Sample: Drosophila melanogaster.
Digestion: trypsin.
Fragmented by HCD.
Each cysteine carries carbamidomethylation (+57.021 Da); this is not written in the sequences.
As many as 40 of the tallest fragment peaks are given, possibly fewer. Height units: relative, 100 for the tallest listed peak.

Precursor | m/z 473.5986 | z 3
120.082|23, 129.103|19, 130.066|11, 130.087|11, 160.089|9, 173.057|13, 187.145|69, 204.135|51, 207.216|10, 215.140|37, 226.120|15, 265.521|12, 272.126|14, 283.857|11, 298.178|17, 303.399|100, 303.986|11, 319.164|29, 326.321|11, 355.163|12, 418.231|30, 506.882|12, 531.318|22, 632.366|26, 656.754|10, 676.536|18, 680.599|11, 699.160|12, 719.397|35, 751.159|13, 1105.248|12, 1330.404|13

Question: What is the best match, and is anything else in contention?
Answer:
#1 DGVTLTLSTLVDGK (secure)

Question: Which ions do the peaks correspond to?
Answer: 204.135 y2 | 319.164 y3 | 418.231 y4 | 531.318 y5 | 632.366 y6 | 719.397 y7 | 173.057 b2 | 272.126 b3 | 129.103 y1-H2O | 130.087 y1-NH3 | 355.163 b4-H2O

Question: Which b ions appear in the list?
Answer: b2 and b3.